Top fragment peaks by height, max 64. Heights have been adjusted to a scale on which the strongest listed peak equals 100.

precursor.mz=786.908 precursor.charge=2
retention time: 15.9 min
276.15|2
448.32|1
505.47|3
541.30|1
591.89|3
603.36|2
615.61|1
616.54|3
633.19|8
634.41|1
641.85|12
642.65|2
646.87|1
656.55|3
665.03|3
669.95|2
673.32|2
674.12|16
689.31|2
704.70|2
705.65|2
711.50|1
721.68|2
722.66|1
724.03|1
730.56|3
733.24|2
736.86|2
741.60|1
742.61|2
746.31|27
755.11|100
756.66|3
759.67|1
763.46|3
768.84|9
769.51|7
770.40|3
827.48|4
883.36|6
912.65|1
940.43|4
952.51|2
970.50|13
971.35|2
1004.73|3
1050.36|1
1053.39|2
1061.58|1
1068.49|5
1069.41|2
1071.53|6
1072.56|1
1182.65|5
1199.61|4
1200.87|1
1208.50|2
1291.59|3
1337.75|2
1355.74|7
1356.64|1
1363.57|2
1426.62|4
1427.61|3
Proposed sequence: ILM[+15.9949]QTSHLQGTEAK
Confidence in the match: 99%
Modifications: oxidation on M3 | Molecular formula: C66H113N19O23S | Intensity explained: 40% | Bond coverage: 11 of 13 | Precursor neutral mass: 1571.801 Da | Order not fixed by the main ion series: G10-E12
Fragment annotation: {"y5": 505.47, "y6": 633.19, "y7": 746.31, "y8": 883.36, "y9": 970.50, "y10": 1071.53, "y11": 1199.61, "y12 2+": 674.12, "y13 2+": 730.56, "b7": 827.48, "b8": 940.43, "b9": 1068.49, "b12": 1355.74, "b13": 1426.62, "y10-H2O": 1053.39, "y11-NH3": 1182.65, "b6-NH3": 673.32, "b11-H2O": 1208.50, "y9 iso1": 971.35, "b9 iso1": 1069.41, "y10 iso1": 1072.56, "b12 iso1": 1356.64, "b13 iso1": 1427.61}

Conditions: Recorded for this sample: organism: Thraustochytrium sp; strain: ATCC 26185; material: cells; treatment: NaCl 0 g/L. Cleavage enzyme: trypsin. Fragmentation was carried out by CID. The fragment scans are low resolution (about ±0.5 m/z).